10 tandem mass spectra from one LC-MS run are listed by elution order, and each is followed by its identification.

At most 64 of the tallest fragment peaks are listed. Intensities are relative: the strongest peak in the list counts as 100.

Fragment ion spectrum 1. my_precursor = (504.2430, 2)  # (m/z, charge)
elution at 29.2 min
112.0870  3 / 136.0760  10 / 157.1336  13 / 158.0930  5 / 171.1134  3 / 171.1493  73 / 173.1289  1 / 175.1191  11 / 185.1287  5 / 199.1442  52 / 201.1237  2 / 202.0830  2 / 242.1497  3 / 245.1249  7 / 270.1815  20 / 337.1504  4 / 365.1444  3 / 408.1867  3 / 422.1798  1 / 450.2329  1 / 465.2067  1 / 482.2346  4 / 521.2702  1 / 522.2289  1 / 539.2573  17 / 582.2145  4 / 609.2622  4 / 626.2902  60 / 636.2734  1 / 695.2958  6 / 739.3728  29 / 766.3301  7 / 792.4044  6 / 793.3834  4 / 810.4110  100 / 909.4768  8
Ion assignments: 112.0870: Imm-R-NH3 | 158.0930: y1-NH3 | 175.1191: y1 | 242.1497: b3 | 422.1798: y3 | 582.2145: y4 | 695.2958: y5 | 766.3301: y6
Best candidate: GALALC[+57.0215]SC[+57.0215]R
Confidence in the match: 90%
Precursor mass error: +2.6 ppm | Stretches of unproven order: G1-L3, S7-C8
Looks chimeric with: VVALSGGYSR, 2+, precursor 504.78. Ions: 199.1442: b2 | 270.1815: b3 | 482.2346: y4 | 539.2573: y5 | 626.2902: y6 | 739.3728: y7 | 810.4110: y8 | 909.4768: y9

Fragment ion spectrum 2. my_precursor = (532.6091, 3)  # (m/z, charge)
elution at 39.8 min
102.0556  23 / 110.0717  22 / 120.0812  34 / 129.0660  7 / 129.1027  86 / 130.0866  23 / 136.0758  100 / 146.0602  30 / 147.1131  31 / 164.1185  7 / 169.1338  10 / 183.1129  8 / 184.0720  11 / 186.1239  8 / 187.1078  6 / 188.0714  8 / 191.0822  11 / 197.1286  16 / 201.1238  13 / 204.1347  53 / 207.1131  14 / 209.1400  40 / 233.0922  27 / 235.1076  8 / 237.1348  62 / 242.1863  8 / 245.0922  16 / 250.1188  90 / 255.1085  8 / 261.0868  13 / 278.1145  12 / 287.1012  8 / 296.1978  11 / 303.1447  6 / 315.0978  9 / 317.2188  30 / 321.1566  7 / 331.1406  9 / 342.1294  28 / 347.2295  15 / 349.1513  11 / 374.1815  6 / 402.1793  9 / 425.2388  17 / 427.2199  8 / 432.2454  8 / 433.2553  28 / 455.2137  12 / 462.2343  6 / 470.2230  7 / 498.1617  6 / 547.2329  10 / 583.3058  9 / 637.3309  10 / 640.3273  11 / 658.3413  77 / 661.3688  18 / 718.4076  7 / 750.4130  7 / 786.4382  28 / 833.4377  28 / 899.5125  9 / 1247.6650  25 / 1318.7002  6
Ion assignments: 102.0556: Imm-E | 120.0812: Imm-F | 129.0660: internal-AG | 129.1027: y1-H2O | 130.0866: y1-NH3 | 136.0758: Imm-Y | 147.1131: y1 | 186.1239: y2-H2O | 187.1078: y2-NH3 | 204.1347: y2 | 207.1131: internal-YA-CO | 235.1076: internal-YA | 242.1863: internal-IK | 250.1188: a2 | 261.0868: b2-NH3 | 278.1145: b2 | 317.2188: y3 | 321.1566: a3 | 331.1406: b3-H2O | 342.1294: internal-PED | 349.1513: b3 | 432.2454: y4 | 455.2137: internal-PEDI | 470.2230: internal-KPED | 640.3273: y6-H2O | 658.3413: y6 | 786.4382: y7 | 899.5125: y8 | 1247.6650: y12 | 1318.7002: y13
Best candidate: NYAGGSFIKPEDIGK
Confidence in the match: 99%
Precursor mass error: +4.0 ppm | Stretches of unproven order: N1-Y2, G4-F7, P10-E11
Looks chimeric with: HVPVVEVNGNTVTVK, 3+, precursor 531.30. Ions: 237.1348: b2 | 347.2295: y3 | 433.2553: b4 | 661.3688: b6 | 718.4076: y7

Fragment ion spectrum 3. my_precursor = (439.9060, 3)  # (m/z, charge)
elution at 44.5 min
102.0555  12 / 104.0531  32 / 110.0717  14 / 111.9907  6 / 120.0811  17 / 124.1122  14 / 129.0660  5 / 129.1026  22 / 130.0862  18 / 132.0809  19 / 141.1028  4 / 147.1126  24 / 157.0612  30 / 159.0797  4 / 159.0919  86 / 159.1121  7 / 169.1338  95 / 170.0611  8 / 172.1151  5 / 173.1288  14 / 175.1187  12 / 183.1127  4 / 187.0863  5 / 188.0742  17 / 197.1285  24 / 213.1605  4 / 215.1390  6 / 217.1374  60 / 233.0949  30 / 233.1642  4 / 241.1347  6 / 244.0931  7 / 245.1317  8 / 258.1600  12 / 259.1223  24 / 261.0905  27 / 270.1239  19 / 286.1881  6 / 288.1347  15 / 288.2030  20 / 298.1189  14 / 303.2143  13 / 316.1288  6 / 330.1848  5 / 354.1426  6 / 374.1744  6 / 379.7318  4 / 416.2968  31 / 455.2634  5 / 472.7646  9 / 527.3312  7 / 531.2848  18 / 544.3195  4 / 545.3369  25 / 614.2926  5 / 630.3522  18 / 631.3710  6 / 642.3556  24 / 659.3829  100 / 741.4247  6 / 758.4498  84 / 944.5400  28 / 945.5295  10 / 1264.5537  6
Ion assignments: 102.0555: Imm-E | 104.0531: Imm-M | 129.1026: y1-H2O | 130.0862: y1-NH3 | 147.1126: y1 | 159.0919: Imm-W | 217.1374: a2 | 233.0949: internal-ME-CO | 244.0931: internal-NE | 245.1317: b2 | 261.0905: internal-ME | 286.1881: y2-NH3 | 288.1347: internal-EW-CO | 298.1189: internal-EW-H2O | 303.2143: y2 | 316.1288: internal-EW | 374.1744: b3 | 379.7318: y6++ | 416.2968: y3 | 472.7646: y7++ | 527.3312: y4-H2O | 545.3369: y4 | 642.3556: y5-NH3 | 659.3829: y5 | 741.4247: y6-NH3 | 758.4498: y6 | 944.5400: y7
Best candidate: IMEWVNEIRK
Confidence in the match: 99%
Precursor mass error: +3.8 ppm | Stretches of unproven order: I1-M2

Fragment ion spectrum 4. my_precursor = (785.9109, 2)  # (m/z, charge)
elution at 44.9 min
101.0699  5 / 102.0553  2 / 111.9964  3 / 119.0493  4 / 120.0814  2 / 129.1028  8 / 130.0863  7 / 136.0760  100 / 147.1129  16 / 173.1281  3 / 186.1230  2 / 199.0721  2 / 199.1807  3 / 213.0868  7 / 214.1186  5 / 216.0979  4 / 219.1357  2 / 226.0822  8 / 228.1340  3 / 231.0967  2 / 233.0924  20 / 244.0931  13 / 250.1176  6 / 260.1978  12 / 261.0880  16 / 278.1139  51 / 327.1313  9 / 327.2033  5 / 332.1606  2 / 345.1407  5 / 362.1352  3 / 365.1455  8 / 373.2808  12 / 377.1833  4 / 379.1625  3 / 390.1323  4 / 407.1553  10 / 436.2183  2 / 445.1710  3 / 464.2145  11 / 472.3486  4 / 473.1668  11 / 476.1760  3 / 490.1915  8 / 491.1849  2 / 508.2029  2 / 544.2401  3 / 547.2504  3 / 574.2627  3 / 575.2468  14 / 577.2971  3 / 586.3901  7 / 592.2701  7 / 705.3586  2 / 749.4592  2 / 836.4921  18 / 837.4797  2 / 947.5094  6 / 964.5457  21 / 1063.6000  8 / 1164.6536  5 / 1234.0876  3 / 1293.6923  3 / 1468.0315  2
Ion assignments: 101.0699: Imm-Q | 102.0553: Imm-E | 129.1028: y1-H2O | 130.0863: y1-NH3 | 136.0760: Imm-Y | 147.1129: y1 | 186.1230: internal-NV-CO | 213.0868: internal-ET-H2O | 214.1186: internal-NV | 216.0979: internal-QS | 226.0822: internal-NE-H2O | 228.1340: internal-VQ | 231.0967: internal-ET | 244.0931: internal-NE | 250.1176: a2 | 260.1978: y2 | 261.0880: b2-NH3 | 278.1139: b2 | 327.1313: internal-NET-H2O | 327.2033: internal-NVL | 345.1407: internal-NET | 365.1455: internal-SYN | 373.2808: y3 | 377.1833: internal-YNV | 379.1625: a3 | 390.1323: b3-NH3 | 407.1553: b3 | 464.2145: internal-SYNV | 472.3486: y4 | 490.1915: b4-H2O | 491.1849: b4-NH3 | 508.2029: b4 | 586.3901: y5 | 749.4592: y6 | 836.4921: y7 | 947.5094: y8-NH3 | 964.5457: y8 | 1063.6000: y9 | 1164.6536: y10 | 1293.6923: y11
Best candidate: YNETVQSYNVLIK
Confidence in the match: 99%
Precursor mass error: +2.1 ppm | Stretches of unproven order: Y1-N2

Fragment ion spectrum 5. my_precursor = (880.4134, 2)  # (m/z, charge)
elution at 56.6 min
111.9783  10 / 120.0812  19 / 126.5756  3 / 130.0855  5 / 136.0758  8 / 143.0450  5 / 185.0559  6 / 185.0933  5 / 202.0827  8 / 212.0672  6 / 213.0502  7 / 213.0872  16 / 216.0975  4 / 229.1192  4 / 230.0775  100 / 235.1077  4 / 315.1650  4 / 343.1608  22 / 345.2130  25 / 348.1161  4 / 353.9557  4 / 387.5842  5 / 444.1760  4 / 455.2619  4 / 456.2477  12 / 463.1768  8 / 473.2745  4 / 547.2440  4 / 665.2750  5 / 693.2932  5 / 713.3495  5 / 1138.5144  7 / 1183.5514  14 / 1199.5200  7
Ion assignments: 120.0812: Imm-F | 130.0855: y1-NH3 | 136.0758: Imm-Y | 185.0933: internal-SP | 202.0827: a2 | 212.0672: b2-H2O | 213.0502: b2-NH3 | 213.0872: internal-PD | 230.0775: b2 | 235.1077: internal-FS | 315.1650: a3 | 343.1608: b3 | 345.2130: y3 | 455.2619: y4-H2O | 456.2477: y4-NH3 | 473.2745: y4 | 1183.5514: y10
Best candidate: DNLFSPDYSTFQPTK
Confidence in the match: 90%
Precursor mass error: +1.2 ppm | Stretches of unproven order: D1-N2, F4-S5, P6-F11, P13-K15

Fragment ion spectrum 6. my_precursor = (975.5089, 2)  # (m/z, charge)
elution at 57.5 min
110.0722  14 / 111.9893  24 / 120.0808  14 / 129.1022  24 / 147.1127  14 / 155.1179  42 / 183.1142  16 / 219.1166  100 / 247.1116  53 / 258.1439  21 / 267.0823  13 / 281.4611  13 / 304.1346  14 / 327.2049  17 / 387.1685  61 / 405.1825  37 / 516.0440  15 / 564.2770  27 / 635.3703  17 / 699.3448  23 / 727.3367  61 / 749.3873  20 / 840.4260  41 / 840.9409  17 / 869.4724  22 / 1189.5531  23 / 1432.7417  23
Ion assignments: 110.0722: Imm-H | 120.0808: Imm-F | 129.1022: y1-H2O | 147.1127: y1 | 183.1142: b2-CH4SO | 219.1166: a2 | 247.1116: b2 | 258.1439: y2-H2O | 304.1346: b3 | 387.1685: b4-H2O | 405.1825: b4 | 564.2770: internal-PDTHL | 727.3367: internal-PDTHLY | 869.4724: y7 | 1432.7417: y12
Best candidate: M[+15.9949]VGTLPDTHLYIFGIEK
Confidence in the match: 90%
Precursor mass error: +3.3 ppm | Stretches of unproven order: M1-V2, P6-L10, Y11-E16

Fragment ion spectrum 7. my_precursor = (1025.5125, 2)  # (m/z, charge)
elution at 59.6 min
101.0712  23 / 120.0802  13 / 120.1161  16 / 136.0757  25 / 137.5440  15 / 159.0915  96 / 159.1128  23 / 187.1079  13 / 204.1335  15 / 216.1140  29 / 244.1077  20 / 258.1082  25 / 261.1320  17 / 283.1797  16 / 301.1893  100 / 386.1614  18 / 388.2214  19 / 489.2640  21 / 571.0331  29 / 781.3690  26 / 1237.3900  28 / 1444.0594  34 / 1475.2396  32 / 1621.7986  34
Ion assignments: 101.0712: Imm-Q | 136.0757: Imm-Y | 159.0915: Imm-W | 159.1128: a2 | 187.1079: b2 | 204.1335: y2 | 216.1140: internal-GW-CO | 244.1077: internal-GW | 258.1082: internal-QE | 301.1893: y3 | 388.2214: y4 | 489.2640: y5 | 781.3690: y7
Best candidate: SVGWQEQIIIDYETSPGK
Confidence in the match: 90%
Precursor mass error: +2.4 ppm | Stretches of unproven order: S1-V2, G3-D11, Y12-E13, G17-K18

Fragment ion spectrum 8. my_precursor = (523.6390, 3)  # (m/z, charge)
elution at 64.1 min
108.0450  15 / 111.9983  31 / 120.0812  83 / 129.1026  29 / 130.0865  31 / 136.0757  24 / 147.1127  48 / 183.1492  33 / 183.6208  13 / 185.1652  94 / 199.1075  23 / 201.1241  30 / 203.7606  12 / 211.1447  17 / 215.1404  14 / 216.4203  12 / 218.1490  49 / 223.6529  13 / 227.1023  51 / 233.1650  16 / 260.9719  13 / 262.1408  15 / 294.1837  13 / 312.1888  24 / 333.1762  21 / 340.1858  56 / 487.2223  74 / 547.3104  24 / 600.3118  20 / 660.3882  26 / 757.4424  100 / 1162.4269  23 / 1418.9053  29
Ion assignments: 129.1026: y1-H2O | 130.0865: y1-NH3 | 147.1127: y1 | 185.1652: a2 | 201.1241: y2-NH3 | 218.1490: y2 | 312.1888: internal-PLT | 333.1762: y3 | 340.1858: internal-LPE | 487.2223: internal-PEIM[+15.9949] | 547.3104: y5 | 660.3882: y6 | 757.4424: y7
Best candidate: VLPEIM[+15.9949]IPLTIDAK
Confidence in the match: 90%
Precursor mass error: +3.6 ppm | Stretches of unproven order: V1-I7, T10-I11

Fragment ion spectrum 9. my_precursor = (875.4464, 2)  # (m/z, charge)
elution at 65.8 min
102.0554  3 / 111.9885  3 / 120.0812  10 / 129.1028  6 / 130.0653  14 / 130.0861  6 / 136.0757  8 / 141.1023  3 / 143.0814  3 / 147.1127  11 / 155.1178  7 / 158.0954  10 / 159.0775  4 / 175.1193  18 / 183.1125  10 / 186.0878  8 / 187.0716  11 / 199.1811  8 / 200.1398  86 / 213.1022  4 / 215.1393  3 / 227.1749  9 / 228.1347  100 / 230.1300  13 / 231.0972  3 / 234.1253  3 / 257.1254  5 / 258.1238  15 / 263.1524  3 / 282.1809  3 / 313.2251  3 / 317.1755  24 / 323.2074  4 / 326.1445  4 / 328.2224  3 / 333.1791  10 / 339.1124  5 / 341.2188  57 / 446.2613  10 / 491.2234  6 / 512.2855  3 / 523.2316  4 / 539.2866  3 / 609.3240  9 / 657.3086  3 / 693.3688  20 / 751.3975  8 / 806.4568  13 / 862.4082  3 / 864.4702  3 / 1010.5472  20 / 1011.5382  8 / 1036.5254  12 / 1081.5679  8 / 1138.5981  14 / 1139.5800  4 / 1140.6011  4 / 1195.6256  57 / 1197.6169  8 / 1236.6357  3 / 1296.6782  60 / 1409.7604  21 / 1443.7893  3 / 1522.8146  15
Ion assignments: 102.0554: Imm-E | 129.1028: y1-H2O | 130.0861: y1-NH3 | 136.0757: Imm-Y | 147.1127: y1 | 230.1300: a2 | 258.1238: b2 | 333.1791: y3 | 446.2613: y4 | 609.3240: y5 | 751.3975: y7 | 1036.5254: y10 | 1236.6357: y12
Best candidate: WAANASLGDIAAYLGEK
Confidence in the match: 90%
Precursor mass error: +2.8 ppm | Stretches of unproven order: W1-A2, A3-A5, S6-L7, G8-I10, G15-E16

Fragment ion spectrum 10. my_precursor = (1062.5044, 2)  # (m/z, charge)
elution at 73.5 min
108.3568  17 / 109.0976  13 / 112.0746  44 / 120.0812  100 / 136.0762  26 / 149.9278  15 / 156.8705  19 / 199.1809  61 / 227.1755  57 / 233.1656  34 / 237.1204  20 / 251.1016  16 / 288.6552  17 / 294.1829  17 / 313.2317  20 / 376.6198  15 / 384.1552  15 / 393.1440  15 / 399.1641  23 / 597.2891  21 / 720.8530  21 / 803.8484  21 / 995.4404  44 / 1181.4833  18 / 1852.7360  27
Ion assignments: 120.0812: Imm-F | 136.0762: Imm-Y | 199.1809: a2 | 227.1755: b2 | 251.1016: internal-YS | 294.1829: y2 | 399.1641: internal-PWD | 597.2891: y5 | 995.4404: y8
Best candidate: LLFIDYNYSPWDSSEFK
Confidence in the match: 90%
Precursor mass error: +2.6 ppm | Stretches of unproven order: F3-S9, P10-D12, S13-E15, F16-K17

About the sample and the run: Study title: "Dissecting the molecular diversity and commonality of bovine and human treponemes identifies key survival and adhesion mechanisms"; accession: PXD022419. Conditions of this sample: organism: Treponema pedis; material: cell pellet. Protein cleavage by trypsin. Instrument of acquisition: Q Exactive.